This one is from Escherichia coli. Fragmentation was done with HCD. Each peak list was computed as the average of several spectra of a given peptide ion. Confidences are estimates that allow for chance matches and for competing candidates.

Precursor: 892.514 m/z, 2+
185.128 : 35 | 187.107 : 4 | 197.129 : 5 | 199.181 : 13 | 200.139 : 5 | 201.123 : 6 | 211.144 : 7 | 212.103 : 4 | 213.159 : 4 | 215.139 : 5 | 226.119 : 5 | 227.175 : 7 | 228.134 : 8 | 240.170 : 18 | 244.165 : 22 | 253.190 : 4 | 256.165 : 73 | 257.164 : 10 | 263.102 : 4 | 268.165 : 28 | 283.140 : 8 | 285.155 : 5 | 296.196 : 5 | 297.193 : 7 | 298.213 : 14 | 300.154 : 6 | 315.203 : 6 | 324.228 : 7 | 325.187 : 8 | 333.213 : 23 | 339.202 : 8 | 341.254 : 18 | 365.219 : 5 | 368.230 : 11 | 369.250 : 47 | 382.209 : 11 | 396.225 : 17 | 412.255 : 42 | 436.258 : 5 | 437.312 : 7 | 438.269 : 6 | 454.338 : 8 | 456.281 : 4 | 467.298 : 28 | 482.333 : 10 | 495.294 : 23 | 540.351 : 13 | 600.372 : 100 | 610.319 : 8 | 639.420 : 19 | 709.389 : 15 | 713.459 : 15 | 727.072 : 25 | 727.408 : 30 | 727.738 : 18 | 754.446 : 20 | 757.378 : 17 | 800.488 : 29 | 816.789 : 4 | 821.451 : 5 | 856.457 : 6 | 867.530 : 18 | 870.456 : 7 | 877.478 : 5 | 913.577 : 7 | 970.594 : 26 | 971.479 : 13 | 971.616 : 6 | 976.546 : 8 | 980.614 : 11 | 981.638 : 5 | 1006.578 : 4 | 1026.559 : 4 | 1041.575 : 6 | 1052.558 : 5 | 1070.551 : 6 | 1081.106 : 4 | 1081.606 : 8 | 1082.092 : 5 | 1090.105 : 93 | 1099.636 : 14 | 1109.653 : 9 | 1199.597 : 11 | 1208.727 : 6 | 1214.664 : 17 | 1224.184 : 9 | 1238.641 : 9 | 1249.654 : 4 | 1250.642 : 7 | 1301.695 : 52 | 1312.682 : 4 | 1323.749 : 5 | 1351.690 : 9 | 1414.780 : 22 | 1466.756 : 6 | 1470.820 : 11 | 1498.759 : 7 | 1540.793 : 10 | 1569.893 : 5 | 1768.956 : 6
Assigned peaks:
y2 244.165
y3 315.203
y4 412.255
y5 540.351
y6 639.420
y7 754.446
y8 867.530
y9 980.614
y10 1109.653
y11 1208.727
y12 1323.749
y13 1470.820
y14 1569.893
b2 215.139
y3-H2O 297.193
y13-NH3^2 727.408
b2-H2O 197.129
b3-H2O 296.196
Rank 1: TLVFDVELLDVKPAPK
Confidence in the match: high
Lower-ranked matches: -
Formula: C84H138N18O24
Monoisotopic mass: 1783.0131 Da
Explained intensity: 17%
Backbone bonds with an ion: 13 of 15
From protein: FKBP-type peptidyl-prolyl cis-trans isomerase FkpA (fkpA, P45523)
Taxon: Escherichia coli